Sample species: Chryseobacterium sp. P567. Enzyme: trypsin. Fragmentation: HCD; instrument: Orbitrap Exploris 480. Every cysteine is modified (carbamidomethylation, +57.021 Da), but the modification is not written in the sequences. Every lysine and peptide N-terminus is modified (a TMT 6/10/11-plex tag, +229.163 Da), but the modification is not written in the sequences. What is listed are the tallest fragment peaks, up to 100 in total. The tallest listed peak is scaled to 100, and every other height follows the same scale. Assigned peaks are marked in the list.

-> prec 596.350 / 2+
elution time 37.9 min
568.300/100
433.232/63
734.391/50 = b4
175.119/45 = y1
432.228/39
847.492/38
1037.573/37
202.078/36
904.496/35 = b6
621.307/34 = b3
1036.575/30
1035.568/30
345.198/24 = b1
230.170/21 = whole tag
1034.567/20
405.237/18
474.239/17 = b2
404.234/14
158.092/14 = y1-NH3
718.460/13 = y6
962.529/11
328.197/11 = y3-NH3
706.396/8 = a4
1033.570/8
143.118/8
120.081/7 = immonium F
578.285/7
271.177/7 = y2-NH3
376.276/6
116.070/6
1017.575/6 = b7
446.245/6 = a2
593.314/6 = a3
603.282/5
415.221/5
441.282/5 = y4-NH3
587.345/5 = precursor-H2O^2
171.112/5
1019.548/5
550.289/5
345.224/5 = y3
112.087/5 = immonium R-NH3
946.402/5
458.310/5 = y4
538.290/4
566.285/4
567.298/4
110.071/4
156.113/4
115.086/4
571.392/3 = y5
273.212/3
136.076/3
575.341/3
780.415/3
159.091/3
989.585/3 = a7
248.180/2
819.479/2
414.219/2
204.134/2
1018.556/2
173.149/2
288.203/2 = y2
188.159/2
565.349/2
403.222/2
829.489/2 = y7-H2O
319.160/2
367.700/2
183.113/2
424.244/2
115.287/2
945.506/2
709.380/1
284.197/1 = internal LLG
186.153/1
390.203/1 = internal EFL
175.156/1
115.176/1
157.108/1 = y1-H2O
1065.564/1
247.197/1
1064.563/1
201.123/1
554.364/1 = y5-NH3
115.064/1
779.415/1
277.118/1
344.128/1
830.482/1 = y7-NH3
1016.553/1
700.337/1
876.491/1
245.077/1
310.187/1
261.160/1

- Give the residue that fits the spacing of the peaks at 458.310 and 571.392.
  The residue mass of leucine or isoleucine (L/I) is 113.084, which matches the gap of 113.082.

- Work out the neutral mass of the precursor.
  1190.685 Da, obtained as 2 × (m/z − 1.00728).

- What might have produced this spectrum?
  - DEFLLGLR | 99%